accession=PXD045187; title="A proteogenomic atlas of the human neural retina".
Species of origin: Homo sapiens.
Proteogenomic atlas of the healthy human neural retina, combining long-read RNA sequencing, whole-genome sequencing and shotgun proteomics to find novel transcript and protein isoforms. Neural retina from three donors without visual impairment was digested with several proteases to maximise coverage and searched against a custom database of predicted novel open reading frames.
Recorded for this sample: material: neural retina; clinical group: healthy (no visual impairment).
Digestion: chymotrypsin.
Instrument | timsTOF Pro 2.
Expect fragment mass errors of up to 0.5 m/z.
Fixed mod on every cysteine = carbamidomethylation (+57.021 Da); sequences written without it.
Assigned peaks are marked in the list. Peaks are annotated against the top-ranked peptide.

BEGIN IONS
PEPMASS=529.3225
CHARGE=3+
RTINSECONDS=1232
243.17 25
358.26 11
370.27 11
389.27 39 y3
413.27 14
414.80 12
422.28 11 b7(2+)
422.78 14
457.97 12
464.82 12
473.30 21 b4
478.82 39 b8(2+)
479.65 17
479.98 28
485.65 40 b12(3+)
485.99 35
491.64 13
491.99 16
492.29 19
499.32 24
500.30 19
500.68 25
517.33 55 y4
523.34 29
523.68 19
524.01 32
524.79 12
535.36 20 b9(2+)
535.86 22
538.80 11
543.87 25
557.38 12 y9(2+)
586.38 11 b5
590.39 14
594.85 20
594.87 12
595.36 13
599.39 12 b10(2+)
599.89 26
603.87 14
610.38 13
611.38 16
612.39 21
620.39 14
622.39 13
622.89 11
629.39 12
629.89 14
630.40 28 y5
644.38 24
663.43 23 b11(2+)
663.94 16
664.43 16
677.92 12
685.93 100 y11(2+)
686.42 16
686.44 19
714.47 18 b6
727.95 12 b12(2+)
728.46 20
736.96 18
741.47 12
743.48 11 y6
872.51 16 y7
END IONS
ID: SKKELKELIQKEL, 0.99
Mods: none
Formula: C71H128N18O22
Bonds covered: 10 of 12
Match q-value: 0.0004
Protein match: Protein S100-A6 (S100A6, P06703)
Position in protein: 30-42
Protein's organism: Homo sapiens
Neutral mass: 1584.946 Da
Order taken from the database: S1-K2, K3-E4